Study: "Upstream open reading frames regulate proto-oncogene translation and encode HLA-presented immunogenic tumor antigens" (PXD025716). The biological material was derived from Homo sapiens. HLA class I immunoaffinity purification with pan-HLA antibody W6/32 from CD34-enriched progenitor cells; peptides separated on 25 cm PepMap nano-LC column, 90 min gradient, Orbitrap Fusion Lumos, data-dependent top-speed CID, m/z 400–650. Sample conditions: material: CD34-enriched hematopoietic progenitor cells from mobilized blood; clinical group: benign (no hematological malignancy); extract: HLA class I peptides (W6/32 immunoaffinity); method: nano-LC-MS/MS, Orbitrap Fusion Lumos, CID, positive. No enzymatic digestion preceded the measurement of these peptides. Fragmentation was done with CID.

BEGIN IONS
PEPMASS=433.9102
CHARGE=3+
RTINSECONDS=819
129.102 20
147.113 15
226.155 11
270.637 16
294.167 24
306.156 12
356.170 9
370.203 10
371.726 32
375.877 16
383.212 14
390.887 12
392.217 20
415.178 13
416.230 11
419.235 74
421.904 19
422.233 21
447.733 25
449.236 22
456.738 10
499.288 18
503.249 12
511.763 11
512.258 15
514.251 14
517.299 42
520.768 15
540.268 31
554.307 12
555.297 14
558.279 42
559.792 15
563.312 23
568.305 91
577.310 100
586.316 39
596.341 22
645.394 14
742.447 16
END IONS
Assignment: HRYTPKEQLK, probability 99%
Calculated mass: 1298.7095 Da; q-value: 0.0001; Residues the ladder does not order: H1-R2, Y3-T4
Identified fragments: y1-18 129.10; y1 147.11; internal PK 226.16; b4-18^2 270.64; b2 294.17; y6^2 371.73; b6-18^2 383.21; b6^2 392.22; b7-18^2 447.73; b7^2 456.74; y4-18 499.29; b8-18^2 511.76; b8-17^2 512.26; y4 517.30; b8^2 520.77; b4-18 540.27; b4 558.28; b9-18^2 568.31; b9^2 577.31; internal PKEQL 596.34; y5 645.39; y6 742.45